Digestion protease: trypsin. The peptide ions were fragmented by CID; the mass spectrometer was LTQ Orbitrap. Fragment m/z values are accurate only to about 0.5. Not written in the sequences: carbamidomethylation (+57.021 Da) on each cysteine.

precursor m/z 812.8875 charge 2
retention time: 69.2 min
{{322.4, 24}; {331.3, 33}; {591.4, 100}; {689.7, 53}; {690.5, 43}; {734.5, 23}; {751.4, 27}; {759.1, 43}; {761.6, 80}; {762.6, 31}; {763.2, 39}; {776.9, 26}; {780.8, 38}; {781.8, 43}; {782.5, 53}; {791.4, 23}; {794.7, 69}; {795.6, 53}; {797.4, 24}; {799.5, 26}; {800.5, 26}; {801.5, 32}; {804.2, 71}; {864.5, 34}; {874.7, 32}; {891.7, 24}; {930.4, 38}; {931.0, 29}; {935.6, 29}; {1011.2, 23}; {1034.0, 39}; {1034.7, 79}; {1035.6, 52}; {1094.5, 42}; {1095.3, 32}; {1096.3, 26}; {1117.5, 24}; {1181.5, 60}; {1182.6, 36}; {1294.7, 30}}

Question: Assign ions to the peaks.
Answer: b(3) (331.3) | y(5) or b(5) (591.4) | y(6) (690.5) | b(6) (751.4) | y(7) (761.6) | y(7) M+1 (762.6) | parent-H2O(2+) (804.2) | b(7) (864.5) | y(8) (874.7) | b(8) (935.6) | y(9) (1034.7) | y(9) M+1 (1035.6) | y(10) (1181.5) | y(10) M+1 (1182.6) | y(11) (1294.7)

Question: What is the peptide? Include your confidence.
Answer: CGLLM[+15.9949]CIAVNLCGK, 99%

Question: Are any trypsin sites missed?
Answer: It has none.

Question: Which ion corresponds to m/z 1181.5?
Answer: m/z 1181.5 is y(10): the last 10 residues (MCIAVNLCGK), charge 1+.

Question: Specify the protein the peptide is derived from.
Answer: Neural cell adhesion molecule 1 (Ncam1, P13595), residues 739 to 752.